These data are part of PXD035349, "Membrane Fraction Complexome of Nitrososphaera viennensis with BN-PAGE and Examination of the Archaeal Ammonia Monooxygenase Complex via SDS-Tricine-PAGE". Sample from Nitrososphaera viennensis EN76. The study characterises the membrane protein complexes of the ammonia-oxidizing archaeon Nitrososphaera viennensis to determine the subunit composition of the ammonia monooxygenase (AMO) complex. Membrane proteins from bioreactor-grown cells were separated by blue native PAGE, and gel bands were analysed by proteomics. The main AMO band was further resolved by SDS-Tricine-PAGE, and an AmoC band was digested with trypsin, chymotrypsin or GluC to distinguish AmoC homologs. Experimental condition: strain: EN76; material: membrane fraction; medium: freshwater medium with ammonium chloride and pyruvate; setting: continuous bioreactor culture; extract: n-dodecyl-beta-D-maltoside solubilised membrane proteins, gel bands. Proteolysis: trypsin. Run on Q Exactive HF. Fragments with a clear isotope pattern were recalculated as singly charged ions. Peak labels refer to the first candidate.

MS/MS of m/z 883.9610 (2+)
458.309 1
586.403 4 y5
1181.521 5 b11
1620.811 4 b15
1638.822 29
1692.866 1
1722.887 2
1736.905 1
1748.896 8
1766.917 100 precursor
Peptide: FASPQLGNTQDVALRK + a sodium ion in place of a proton (+21.982 Da) (site open) (0.40)